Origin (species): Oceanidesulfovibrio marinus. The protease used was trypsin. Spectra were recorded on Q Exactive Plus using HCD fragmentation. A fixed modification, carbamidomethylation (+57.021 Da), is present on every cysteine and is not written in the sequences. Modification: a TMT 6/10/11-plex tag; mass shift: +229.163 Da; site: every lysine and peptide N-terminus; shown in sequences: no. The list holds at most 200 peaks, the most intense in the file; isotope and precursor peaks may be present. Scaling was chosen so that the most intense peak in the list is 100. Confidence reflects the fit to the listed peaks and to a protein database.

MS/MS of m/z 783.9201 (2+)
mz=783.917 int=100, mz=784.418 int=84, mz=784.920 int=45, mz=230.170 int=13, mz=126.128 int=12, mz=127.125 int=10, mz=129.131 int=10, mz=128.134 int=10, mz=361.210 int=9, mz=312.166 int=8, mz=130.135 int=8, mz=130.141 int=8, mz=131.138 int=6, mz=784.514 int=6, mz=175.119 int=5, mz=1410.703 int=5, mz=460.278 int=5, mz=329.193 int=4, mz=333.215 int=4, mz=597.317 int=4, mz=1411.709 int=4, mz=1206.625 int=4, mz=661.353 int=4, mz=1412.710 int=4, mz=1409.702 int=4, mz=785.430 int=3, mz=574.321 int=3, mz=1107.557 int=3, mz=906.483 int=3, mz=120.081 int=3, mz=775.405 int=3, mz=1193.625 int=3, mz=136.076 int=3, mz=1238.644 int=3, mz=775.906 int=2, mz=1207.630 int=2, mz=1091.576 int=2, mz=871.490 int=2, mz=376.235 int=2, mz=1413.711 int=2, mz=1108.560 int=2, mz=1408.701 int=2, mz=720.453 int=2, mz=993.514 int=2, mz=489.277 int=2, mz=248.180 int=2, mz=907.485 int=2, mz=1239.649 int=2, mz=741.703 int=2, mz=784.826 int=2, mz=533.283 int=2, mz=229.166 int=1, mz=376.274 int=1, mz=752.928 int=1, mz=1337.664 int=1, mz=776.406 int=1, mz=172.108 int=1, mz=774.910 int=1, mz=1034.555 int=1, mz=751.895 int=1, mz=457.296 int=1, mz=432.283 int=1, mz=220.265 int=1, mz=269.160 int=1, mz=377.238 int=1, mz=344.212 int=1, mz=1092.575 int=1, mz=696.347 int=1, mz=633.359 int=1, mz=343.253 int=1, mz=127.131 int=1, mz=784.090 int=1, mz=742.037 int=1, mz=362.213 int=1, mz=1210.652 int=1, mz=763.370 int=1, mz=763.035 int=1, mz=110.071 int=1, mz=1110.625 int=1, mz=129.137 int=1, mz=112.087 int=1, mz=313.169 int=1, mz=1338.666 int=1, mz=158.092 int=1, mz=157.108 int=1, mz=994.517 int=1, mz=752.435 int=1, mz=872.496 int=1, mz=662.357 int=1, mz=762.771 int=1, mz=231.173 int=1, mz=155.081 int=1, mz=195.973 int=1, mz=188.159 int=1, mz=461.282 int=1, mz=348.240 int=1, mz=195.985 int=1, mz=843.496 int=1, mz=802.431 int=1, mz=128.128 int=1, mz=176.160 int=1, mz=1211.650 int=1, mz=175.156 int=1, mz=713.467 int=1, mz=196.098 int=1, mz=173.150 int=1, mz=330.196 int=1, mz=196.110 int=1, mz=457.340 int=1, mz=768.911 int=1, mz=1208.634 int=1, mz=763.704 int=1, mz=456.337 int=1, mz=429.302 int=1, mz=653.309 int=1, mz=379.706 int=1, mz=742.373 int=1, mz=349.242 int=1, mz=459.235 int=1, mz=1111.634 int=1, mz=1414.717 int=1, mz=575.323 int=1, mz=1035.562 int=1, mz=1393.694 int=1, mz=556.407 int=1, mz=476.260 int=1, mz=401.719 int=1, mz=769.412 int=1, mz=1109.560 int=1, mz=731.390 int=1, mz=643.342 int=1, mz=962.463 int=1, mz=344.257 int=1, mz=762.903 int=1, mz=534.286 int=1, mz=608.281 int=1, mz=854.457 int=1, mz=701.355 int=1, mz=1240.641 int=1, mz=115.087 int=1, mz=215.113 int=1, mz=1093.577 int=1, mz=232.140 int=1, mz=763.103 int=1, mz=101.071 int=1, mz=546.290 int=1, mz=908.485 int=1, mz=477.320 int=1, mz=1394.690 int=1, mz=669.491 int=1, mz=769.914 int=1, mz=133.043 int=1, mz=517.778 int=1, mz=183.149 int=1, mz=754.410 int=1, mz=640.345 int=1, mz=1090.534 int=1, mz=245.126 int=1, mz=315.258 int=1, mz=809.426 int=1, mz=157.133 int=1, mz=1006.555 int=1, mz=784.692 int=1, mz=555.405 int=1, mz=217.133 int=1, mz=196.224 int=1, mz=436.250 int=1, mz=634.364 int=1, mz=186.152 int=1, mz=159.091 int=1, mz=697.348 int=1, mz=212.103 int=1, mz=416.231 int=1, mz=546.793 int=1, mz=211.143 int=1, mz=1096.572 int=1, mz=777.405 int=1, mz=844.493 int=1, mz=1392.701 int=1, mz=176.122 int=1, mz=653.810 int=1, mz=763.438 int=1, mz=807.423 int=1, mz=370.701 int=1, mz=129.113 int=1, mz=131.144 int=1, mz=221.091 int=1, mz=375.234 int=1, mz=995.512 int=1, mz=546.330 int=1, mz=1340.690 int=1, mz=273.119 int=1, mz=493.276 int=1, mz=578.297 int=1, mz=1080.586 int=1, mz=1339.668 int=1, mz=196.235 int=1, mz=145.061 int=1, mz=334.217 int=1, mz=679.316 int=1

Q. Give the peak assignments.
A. y1 +R = 175.119 | y2 +G = 232.140 | y3 +P = 329.193 | y4 +F = 476.260 | y5 +G = 533.283 | y6 +Y = 696.347 | y7 +I = 809.426 | y8 +P = 906.483 | y9 +S = 993.514 | y10 +N = 1107.557 | y11 +V = 1206.625 | b1 +M = 361.210 | b2 +V = 460.278 | b3 +N = 574.321 | b4 +S = 661.353 | b6 +PI = 871.490 | b7 +Y = 1034.555 | b8 +G = 1091.576 | b9 +F = 1238.644 | y1-H2O = 157.108 | y1-NH3 = 158.092 | y2-NH3 = 215.113 | y3-NH3 = 312.166 | y4-NH3 = 459.235 | y6-NH3 = 679.316 | y10-NH3 = 1090.534 | b4-H2O = 643.342 | b6-NH3 = 854.457 | a1 = 333.215 | a2 = 432.283 | a3 = 546.330 | a4 = 633.359 | a6 = 843.496 | a7 = 1006.555 | a9 = 1210.652 | p-H2O++ = 774.910 | p-NH3++ = 775.405 | p++ = 783.917 | internal-PG = 155.081 | internal-PI-CO = 183.149 | internal-PI = 211.143 | internal-FP-CO = 217.133 | internal-YG = 221.091 | internal-FP = 245.126 | internal-PIYGF = 578.297 | immonium R-NH3 = 112.087 | immonium F = 120.081 | immonium R = 129.113 | immonium Y = 136.076 | tag ion = 230.170 | tag reporter = 126.128 | tag reporter = 127.125 | tag reporter = 127.131 | tag reporter = 128.128 | tag reporter = 128.134 | tag reporter = 129.131 | tag reporter = 129.137 | tag reporter = 130.135 | tag reporter = 130.141 | tag reporter = 131.138 | tag reporter = 131.144 | y1 isotope = 176.122 | tag ion isotope = 231.173 | y3-NH3 isotope = 313.169 | y3 isotope = 330.196 | a1 isotope = 334.217 | b1 isotope = 362.213 | b2 isotope = 461.282 | y5 isotope = 534.286 | b3 isotope = 575.323 | a4 isotope = 634.364 | b4 isotope = 662.357 | y6 isotope = 697.348 | p-NH3++ isotope = 775.906 | p-NH3++ 2nd isotope = 776.406 | p++ isotope = 784.418 | a6 isotope = 844.493 | b6 isotope = 872.496 | y8 isotope = 907.485 | y8 2nd isotope = 908.485 | y9 isotope = 994.517 | y9 2nd isotope = 995.512 | b7 isotope = 1035.562 | b8 isotope = 1092.575 | b8 2nd isotope = 1093.577 | y10 isotope = 1108.560 | y10 2nd isotope = 1109.560 | y11 isotope = 1207.630 | y11 2nd isotope = 1208.634 | a9 isotope = 1211.650 | b9 isotope = 1239.649

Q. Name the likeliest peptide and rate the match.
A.
1) MVNSPIYGFPGR: 0.99

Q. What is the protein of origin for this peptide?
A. HDOD domain-containing protein (DQK91_12925, A0A6P1ZIU6), residues 59 to 70.

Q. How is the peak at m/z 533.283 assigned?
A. The peak at m/z 533.283 is y5: the last 5 residues (GFPGR), charge 1+.

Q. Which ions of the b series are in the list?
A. b1, b2, b3, b4, b6, b7, b8 and b9.

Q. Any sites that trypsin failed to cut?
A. Missed cleavages: none.